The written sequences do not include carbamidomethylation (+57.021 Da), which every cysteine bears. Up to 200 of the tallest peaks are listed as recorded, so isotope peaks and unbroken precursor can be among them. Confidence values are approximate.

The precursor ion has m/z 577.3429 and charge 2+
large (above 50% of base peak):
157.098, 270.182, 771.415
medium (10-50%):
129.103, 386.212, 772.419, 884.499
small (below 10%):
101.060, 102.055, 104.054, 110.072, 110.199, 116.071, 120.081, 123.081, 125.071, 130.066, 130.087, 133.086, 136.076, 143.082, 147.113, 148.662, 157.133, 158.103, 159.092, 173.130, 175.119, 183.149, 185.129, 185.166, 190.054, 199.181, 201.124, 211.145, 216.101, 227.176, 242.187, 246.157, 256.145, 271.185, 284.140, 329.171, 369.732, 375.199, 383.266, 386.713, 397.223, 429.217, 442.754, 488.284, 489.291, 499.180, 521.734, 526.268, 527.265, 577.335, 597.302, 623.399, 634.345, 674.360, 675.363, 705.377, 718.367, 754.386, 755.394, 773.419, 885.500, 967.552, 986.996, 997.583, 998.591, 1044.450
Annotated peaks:
* 102.055 = E immonium
* 129.103 = a1
* 157.098 = b1
* 158.103 = b1 M+1
* 159.092 = W immonium
* 175.119 = y1
* 183.149 = internal-LP-CO
* 199.181 = internal-LL-CO
* 211.145 = internal-LP
* 227.176 = internal-LL
* 242.187 = a2
* 246.157 = y2
* 256.145 = internal-PW-CO
* 270.182 = b2
* 271.185 = b2 M+1
* 284.140 = internal-PW
* 329.171 = y5-NH3 2+
* 375.199 = y3
* 383.266 = b3
* 386.212 = y6 2+
* 386.713 = y6 2+ M+1
* 397.223 = internal-LPW
* 429.217 = internal-WLE
* 442.754 = y7 2+
* 488.284 = y4
* 489.291 = y4 M+1
* 526.268 = internal-PWLE
* 597.302 = internal-PWLEA
* 674.360 = y5
* 675.363 = y5 M+1
* 754.386 = y6-NH3
* 755.394 = y6-NH3 M+1
* 771.415 = y6
* 772.419 = y6 M+1
* 773.419 = y6 M+2
* 884.499 = y7
* 885.500 = y7 M+1
* 997.583 = y8
* 998.591 = y8 M+1
Call: (+43.01)-LLLPWLEAR
Posterior probability: 0.99
Mods: carbamylation on the N-terminus; Monoisotopic mass: 1152.6655 Da; Precursor mass error: +5.0 ppm; Share of listed intensity explained: 91%; Protein: Clathrin heavy chain 1 (CLTC, Q00610); Position in protein: 857-865; Taxon: Homo sapiens; Neutral mass: 1152.671 Da; Order not fixed by the main ion series: none

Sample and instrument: Species of origin: Homo sapiens. Conditions of this sample: material: cell line; strain: IGROV1. Protease used: trypsin. Note that fragmentation was by HCD.